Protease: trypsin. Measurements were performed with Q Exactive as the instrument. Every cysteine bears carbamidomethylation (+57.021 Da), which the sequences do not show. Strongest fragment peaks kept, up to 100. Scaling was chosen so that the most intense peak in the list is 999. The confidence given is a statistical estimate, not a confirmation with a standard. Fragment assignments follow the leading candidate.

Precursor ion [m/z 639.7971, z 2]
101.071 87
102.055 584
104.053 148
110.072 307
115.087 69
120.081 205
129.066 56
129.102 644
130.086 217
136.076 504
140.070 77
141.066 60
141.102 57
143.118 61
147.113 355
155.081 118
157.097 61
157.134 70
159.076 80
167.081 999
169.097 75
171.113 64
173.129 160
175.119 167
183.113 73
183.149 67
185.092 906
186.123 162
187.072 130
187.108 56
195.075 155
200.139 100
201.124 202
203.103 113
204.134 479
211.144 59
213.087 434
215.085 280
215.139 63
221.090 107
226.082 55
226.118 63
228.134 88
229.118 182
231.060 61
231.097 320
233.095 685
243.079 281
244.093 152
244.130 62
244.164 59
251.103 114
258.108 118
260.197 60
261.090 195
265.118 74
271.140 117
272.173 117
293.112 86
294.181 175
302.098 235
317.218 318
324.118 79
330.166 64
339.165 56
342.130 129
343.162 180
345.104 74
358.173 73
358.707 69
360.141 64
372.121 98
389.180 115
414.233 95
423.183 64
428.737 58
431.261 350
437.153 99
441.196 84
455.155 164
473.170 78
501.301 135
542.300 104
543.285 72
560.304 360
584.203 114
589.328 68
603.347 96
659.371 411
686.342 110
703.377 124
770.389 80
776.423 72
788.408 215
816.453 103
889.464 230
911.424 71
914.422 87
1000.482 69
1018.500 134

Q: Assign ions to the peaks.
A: 147.113 y1; 204.134 y2; 317.218 y3; 431.261 y4; 560.304 y5; 659.371 y6; 788.408 y7; 889.464 y8; 1018.500 y9; 261.090 b2; 129.102 y1-18; 130.086 y1-17; 186.123 y2-18; 187.108 y2-17; 414.233 y4-17; 243.079 b2-18; 372.121 b3-18; 473.170 b4-18; 102.055 a1; 233.095 a2; 330.166 int TEV; 342.130 int ETE-18; 343.162 int VEN; 360.141 int ETE; 104.053 imm M

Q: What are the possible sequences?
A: EMETEVENLGK
Match confidence: near certain